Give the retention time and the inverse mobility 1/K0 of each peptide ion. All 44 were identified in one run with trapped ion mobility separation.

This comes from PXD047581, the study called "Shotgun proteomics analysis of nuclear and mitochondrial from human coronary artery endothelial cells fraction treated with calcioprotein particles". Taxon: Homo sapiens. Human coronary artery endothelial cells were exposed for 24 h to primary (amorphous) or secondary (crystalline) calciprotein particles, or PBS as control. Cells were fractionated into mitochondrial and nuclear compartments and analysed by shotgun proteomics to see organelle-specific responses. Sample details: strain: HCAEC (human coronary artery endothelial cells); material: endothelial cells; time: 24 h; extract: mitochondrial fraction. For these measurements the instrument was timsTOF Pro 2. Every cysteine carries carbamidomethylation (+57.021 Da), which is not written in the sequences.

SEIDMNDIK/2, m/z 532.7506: 18.7 min, 1/K0 0.861
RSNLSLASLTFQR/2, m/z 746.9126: 29.8 min, 1/K0 1.029
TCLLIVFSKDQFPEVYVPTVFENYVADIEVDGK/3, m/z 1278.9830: 53.5 min, 1/K0 1.186
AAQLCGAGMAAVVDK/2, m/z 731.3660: 24.3 min, 1/K0 1.004
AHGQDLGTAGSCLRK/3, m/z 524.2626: 8.6 min, 1/K0 0.834
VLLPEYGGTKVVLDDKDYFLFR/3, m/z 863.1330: 45.5 min, 1/K0 1.092
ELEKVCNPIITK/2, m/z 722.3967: 19.3 min, 1/K0 0.989
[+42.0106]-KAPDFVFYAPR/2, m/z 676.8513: 36.3 min, 1/K0 0.945
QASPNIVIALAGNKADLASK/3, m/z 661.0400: 34.4 min, 1/K0 0.958
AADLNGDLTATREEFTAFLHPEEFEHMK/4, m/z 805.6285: 46.5 min, 1/K0 0.998
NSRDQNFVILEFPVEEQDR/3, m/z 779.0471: 42.1 min, 1/K0 0.888
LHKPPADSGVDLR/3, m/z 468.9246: 10.2 min, 1/K0 0.790
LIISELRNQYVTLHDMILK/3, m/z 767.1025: 44.8 min, 1/K0 0.989
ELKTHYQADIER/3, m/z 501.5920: 10.5 min, 1/K0 0.841
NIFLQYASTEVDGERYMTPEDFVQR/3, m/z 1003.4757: 46.0 min, 1/K0 1.040
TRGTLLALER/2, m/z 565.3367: 17.4 min, 1/K0 0.884
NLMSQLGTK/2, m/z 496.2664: 19.3 min, 1/K0 0.817
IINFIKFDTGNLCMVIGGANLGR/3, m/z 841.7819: 50.3 min, 1/K0 1.079
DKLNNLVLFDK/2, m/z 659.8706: 31.2 min, 1/K0 0.943
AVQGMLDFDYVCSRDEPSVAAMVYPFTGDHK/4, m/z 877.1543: 47.9 min, 1/K0 1.037
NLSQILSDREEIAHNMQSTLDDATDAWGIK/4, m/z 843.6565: 48.3 min, 1/K0 0.907
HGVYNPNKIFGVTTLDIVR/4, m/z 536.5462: 38.0 min, 1/K0 0.831
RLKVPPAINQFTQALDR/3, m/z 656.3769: 36.0 min, 1/K0 0.844
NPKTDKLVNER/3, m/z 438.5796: 7.4 min, 1/K0 0.762
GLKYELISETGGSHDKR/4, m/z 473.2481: 13.8 min, 1/K0 0.764
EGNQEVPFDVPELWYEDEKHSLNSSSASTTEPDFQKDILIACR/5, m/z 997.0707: 47.2 min, 1/K0 1.049
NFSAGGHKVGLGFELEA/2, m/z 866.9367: 32.7 min, 1/K0 1.117
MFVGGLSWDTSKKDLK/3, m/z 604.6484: 28.3 min, 1/K0 0.879
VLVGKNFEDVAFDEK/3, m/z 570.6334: 30.1 min, 1/K0 0.799
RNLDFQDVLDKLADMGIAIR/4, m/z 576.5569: 51.9 min, 1/K0 0.831
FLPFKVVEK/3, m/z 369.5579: 26.6 min, 1/K0 0.714
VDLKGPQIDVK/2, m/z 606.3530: 20.2 min, 1/K0 0.907
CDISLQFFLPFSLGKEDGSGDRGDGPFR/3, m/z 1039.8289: 51.1 min, 1/K0 1.071
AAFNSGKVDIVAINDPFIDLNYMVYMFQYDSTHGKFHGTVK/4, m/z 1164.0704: 52.0 min, 1/K0 1.225
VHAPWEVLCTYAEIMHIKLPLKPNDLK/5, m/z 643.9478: 50.8 min, 1/K0 0.921
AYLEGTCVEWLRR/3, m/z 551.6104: 30.4 min, 1/K0 0.819
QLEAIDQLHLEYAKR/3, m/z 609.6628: 27.4 min, 1/K0 0.858
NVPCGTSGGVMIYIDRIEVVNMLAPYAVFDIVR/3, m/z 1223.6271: 54.0 min, 1/K0 1.135
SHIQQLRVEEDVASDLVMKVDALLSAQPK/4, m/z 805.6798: 50.9 min, 1/K0 1.013
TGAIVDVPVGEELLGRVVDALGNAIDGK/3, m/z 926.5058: 54.2 min, 1/K0 1.019
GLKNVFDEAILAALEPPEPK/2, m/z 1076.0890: 50.5 min, 1/K0 1.238
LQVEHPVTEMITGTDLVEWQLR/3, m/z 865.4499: 46.7 min, 1/K0 0.992
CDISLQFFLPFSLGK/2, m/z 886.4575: 53.2 min, 1/K0 1.090
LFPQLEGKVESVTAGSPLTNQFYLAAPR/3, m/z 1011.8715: 47.5 min, 1/K0 1.059